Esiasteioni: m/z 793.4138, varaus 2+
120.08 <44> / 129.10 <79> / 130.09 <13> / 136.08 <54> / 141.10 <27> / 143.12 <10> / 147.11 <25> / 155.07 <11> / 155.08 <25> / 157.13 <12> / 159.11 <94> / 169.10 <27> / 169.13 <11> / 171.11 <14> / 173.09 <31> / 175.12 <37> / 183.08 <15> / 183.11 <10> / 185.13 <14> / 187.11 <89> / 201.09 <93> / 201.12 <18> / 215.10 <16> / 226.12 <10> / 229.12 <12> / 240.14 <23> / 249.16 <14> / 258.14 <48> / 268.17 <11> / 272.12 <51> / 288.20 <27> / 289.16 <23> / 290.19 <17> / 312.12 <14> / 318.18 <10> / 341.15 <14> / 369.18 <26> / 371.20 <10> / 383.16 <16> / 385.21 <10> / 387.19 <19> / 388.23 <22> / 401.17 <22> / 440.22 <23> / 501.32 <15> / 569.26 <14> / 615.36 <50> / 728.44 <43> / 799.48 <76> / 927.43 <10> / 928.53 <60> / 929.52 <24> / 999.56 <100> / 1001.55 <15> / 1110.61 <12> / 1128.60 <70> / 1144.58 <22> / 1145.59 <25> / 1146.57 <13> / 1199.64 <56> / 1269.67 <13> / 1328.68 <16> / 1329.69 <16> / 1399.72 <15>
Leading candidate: SVAEAEAEAINLVNR [high]
Modified residues: none
Formula: C66H112N20O25
Theoretical neutral mass: 1584.8107 Da
Precursor mass error: +1.4 ppm
Share of listed intensity explained: 67%
Order taken from the database: S1-V2
Identified fragments: 175.12 [y1], 289.16 [y2], 388.23 [y3], 501.32 [y4], 615.36 [y5], 728.44 [y6], 799.48 [y7], 928.53 [y8], 999.56 [y9], 1128.60 [y10], 1199.64 [y11], 1328.68 [y12], 1399.72 [y13], 187.11 [b2], 258.14 [b3], 387.19 [b4], 371.20 [y3-NH3], 169.10 [b2-H2O], 240.14 [b3-H2O], 369.18 [b4-H2O], 440.22 [b5-H2O], 569.26 [b6-H2O], 159.11 [a2], 143.12 [int VA-CO], 157.13 [int AI-CO], 171.11 [int VA], 173.09 [int AE-CO], 183.08 [int AE-H2O], 185.13 [int AI], 201.09 [int AE], 272.12 [int AEA], 385.21 [int AEAI], 401.17 [int AEAE], 1329.69 [y12 isotope]

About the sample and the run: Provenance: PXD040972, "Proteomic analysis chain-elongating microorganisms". Experimental condition: organism: Clostridium kluyveri-dominated enrichment culture; material: cell pellet; medium: mineral medium. Enzyme used for proteolysis: trypsin. The mass spectrometer used was Q Exactive, with HCD as the fragmentation method.